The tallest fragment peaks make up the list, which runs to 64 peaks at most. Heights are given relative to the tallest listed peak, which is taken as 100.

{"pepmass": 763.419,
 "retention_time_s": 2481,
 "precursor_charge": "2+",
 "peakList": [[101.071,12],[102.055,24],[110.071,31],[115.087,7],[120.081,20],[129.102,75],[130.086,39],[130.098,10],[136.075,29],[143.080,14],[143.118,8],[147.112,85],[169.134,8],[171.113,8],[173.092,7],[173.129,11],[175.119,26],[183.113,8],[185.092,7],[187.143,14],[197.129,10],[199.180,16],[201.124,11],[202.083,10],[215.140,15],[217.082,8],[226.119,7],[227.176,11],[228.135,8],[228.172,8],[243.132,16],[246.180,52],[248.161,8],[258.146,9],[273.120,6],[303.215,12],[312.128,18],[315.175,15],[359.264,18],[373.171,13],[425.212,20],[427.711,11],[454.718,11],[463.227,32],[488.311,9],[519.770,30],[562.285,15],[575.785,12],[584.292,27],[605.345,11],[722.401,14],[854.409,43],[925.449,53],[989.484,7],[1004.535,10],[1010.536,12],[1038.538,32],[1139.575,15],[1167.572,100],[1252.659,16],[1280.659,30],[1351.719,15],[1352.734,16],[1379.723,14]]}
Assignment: GTRPVNNDALEIVK (prob. 0.99)
Intensity explained: 66%; Bonds covered: 7 of 13; Protein match: Trifunctional enzyme subunit alpha, mitochondrial (Mtpalpha, Q9V397); Location: 657-670
Annotated peaks: 102.055 -> E immonium, 129.102 -> y(1)-H2O, 130.086 -> y(1)-NH3, 147.112 -> y(1), 169.134 -> int PV-CO, 197.129 -> int PV, 215.140 -> int LE-CO, 228.172 -> y(2)-H2O, 243.132 -> int LE, 246.180 -> y(2), 315.175 -> b(3), 359.264 -> y(3), 425.212 -> int PVNN, 427.711 -> b(8) 2+, 454.718 -> b(9)-NH3 2+, 463.227 -> b(9) 2+, 488.311 -> y(4), 519.770 -> b(10) 2+, 575.785 -> b(11)-NH3 2+, 584.292 -> b(11) 2+, 854.409 -> b(8), 925.449 -> b(9), 1010.536 -> a(10), 1038.538 -> b(10), 1139.575 -> a(11), 1167.572 -> b(11), 1252.659 -> a(12), 1280.659 -> b(12), 1379.723 -> b(13)

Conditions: Sample origin: Drosophila melanogaster. Digestion: trypsin. Spectra were acquired by HCD fragmentation; the instrument was Q Exactive.